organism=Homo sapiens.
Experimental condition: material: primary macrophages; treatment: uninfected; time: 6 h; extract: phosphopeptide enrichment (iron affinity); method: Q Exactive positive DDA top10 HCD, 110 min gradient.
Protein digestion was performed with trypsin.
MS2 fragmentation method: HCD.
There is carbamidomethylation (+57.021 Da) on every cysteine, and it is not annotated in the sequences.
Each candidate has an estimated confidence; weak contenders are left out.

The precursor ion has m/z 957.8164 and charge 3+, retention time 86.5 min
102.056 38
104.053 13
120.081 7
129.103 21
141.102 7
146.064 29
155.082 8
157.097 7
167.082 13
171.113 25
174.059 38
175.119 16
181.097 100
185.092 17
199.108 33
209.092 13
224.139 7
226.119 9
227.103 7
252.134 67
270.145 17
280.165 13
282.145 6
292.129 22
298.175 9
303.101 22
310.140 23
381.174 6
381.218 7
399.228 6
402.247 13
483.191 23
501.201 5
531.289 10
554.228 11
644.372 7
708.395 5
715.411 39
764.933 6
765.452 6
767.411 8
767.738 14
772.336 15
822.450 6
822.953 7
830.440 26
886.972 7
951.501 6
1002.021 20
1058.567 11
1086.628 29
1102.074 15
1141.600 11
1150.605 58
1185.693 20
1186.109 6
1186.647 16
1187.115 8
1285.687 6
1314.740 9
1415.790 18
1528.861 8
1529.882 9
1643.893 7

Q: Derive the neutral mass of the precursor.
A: It comes to 2870.427 Da, via (m/z − 1.00728) × 3.

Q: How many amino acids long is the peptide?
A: It has 25 residues.

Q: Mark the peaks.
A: 175.12 y1+; 402.25 y3+; 531.29 y4+; 644.37 y5+; 715.41 y6+; 830.44 y7+; 1086.63 y9+; 1185.69 y10+; 1314.74 y11+; 1415.79 y12+; 708.40 y12++; 1528.86 y13+; 764.93 y13++; 1643.89 y14+; 822.45 y14++; 886.97 y15++; 951.50 y16++; 1002.02 y17++; 1058.57 y18++; 1102.07 y19++; 1150.61 y20++; 1186.11 y21++; 174.06 b1+; 303.10 b2+; 501.20 b4+; 1141.60 y20-H2O++; 483.19 b4-H2O+; 554.23 b5-H2O+; 146.06 a1+; 157.10 int PS-CO; 167.08 int PS-H2O; 171.11 int PT-CO; 181.10 int PT-H2O; 185.09 int PS; 199.11 int PT; 209.09 int EP-H2O; 227.10 int EP; 252.13 int PTA-H2O; 270.15 int PTA; 280.17 int PSL-H2O; 298.18 int PSL; 102.06 E immonium; 104.05 M immonium; 822.95 y14++ isotope

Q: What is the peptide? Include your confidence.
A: [+42.0106]-MEPTAPSLTEEDLTEVKKDALENLR (high)

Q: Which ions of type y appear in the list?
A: y1, y3, y4, y5, y6, y7, y9, y10, y11, y12, y13, y14, y15, y16, y17, y18, y19, y20 and y21.

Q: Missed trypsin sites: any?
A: Yes, 2: after K17 and K18.

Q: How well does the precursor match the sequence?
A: Theory gives m/z 957.8146; the error is then +1.9 ppm.